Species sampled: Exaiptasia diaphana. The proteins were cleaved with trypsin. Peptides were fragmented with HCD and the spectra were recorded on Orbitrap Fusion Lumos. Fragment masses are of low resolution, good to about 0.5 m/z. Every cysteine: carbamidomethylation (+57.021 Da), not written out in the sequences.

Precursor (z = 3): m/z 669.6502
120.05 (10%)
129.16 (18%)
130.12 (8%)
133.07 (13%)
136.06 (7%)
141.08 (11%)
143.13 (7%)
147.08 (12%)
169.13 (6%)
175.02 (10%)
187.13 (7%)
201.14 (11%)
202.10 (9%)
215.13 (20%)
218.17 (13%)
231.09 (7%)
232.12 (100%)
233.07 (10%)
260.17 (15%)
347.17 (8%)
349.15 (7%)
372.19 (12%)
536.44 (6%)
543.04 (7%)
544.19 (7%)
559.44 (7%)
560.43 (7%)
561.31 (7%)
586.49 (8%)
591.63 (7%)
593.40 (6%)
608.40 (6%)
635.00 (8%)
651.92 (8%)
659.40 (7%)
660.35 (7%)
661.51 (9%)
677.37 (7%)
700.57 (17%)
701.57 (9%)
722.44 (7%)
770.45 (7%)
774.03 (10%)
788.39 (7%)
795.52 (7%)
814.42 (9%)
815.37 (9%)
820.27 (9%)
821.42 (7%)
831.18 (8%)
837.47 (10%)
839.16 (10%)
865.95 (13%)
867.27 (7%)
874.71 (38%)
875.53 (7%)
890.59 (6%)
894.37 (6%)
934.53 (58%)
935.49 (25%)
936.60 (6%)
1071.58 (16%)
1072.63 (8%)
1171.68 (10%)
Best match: CVSNFTQVHPDYGNGIAK
Reliability: 0.99
Modified residues: only the fixed ones
Monoisotopic mass: 2005.9316 Da
Precursor mass error: -1.4 ppm
Share of listed intensity explained: 57%
Cleavages seen: 12 of 17
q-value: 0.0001
Organism: Exaiptasia diaphana
Observed mass: 2005.929 Da
Stretches of unproven order: C1-V2, T6-V8, G13-G15
Assigned peaks: {"y1 +K": 147.08, "y2 +A": 218.17, "y6": 559.44, "y7 +Y": 722.44, "y8 +D": 837.47, "y9 +P": 934.53, "y10 +H": 1071.58, "y10++": 536.44, "y13++ +TQV": 700.57, "y14++ +F": 774.03, "y15++ +N": 831.18, "y16++ +S": 874.71, "b2 +CV": 260.17, "b3 +S": 347.17, "b5 +NF": 608.40, "b15++": 839.16, "y1-H2O": 129.16, "y2-NH3": 201.14, "a1": 133.07, "a2": 232.12, "F immonium": 120.05, "Y immonium": 136.06, "y9 13C": 935.49, "y10 13C": 1072.63}